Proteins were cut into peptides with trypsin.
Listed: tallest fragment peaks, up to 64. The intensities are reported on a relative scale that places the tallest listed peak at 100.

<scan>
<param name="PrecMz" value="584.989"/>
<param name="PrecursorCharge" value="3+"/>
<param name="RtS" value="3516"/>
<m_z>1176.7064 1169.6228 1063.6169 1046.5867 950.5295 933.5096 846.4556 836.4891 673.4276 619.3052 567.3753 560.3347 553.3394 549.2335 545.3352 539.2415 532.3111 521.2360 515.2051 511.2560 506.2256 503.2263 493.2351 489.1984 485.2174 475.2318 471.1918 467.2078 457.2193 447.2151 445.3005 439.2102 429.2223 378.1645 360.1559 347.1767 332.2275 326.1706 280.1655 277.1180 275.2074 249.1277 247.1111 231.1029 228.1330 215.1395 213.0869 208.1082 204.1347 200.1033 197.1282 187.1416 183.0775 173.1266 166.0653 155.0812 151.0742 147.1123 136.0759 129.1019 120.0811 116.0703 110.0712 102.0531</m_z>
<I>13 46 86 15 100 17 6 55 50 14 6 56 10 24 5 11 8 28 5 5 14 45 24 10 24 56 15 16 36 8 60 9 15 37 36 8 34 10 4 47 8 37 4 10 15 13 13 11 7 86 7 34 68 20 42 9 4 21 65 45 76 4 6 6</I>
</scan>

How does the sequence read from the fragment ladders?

Neutral precursor mass: 1751.945 Da, from m/z 584.989 at charge 3+.

Here is the y series, read from the C-terminus and starting from water plus a proton (19.018):
y1 147.1123: +128.0945 = K
y2 275.2074: +128.0951 = K
y3 332.2275: +57.0201 = G
y5 560.3347: +228.1072 = a gap that may be D + L/I, or E + V, or M + P (this step gives no order)
y6 673.4276: +113.0929 = L/I
y7 836.4891: +163.0615 = Y
y8 950.5295: +114.0404 = N
y9 1063.6169: +113.0874 = L/I
y10 1176.7064: +113.0895 = L/I
Intact peptide (MH+) less the final y ion: 576.25 = a gap, left open

b series, N-terminal end first, starting from the mass of a proton (1.007):
b2 200.1033: +199.0960 = a gap that may be A + Q (this step gives no order)
b3 347.1767: +147.0734 = F

Given the precursor mass, the b ion at 347.1767 and the y ion at 1176.7064 break bonds that are 230.08 apart: a gap that may be E + T (this step gives no order)

Putting the steps together: {199.0960}F{230.08}LLNYL{228.1072}GKK. This is not a full sequence. L = Leu or Ile.

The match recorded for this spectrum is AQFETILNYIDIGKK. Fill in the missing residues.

199.0960: AQ, 199.096 by calculation
230.08: ET, 230.090 by calculation
228.1072: DI, 228.111 by calculation
The peptide's calculated mass is 1751.946 Da.

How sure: 99%
Fragment annotation: 120.0811 -> imm(F), 129.1019 -> y1-H2O, 136.0759 -> imm(Y), 147.1123 -> y1, 183.0775 -> b2-NH3, 197.1282 -> internal-TI-H2O, 200.1033 -> b2, 215.1395 -> internal-TI, 228.1330 -> internal-LN, 275.2074 -> y2, 277.1180 -> internal-FE, 332.2275 -> y3, 347.1767 -> b3, 360.1559 -> internal-FET-H2O, 378.1645 -> internal-FET, 506.2256 -> internal-QFET, 532.3111 -> y9 2+, 560.3347 -> y5, 673.4276 -> y6, 836.4891 -> y7, 933.5096 -> y8-NH3, 950.5295 -> y8, 1046.5867 -> y9-NH3, 1063.6169 -> y9, 1176.7064 -> y10